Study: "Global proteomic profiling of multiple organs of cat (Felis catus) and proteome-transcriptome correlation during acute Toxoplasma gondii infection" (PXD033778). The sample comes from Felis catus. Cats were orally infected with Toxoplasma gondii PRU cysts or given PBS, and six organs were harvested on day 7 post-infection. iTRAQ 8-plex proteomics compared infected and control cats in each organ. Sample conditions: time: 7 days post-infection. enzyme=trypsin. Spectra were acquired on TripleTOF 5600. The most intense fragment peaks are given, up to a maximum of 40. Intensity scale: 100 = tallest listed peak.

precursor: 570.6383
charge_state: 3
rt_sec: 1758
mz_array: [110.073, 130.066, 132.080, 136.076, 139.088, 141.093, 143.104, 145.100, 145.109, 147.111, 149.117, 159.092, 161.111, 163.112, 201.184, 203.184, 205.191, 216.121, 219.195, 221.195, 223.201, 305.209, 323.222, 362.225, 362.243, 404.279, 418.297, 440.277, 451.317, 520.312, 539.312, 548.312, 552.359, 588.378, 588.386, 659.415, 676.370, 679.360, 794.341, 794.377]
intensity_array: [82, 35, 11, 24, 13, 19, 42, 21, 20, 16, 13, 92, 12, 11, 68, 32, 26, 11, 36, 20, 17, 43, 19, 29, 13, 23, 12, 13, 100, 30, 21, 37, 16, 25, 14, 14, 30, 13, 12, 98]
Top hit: (itraq8)-GWMDWAAHK(itraq8) [near certain]
Mods: an iTRAQ 8-plex tag on the N-terminus and an iTRAQ 8-plex tag on K9
Elemental formula: C65[13C]14H116N20[15N]2O18S
Theoretical neutral mass: 1708.8969 Da
Bond coverage: 6 of 8
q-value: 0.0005
Precursor neutral mass: 1708.893 Da
Order taken from the database: G1-W2, W5-A6
Assignments:
y1 451.317
b4 794.377
imm W 159.092
imm H 110.073
b2 548.312
a2 520.312
y2 588.378
y3 659.415
b3 679.360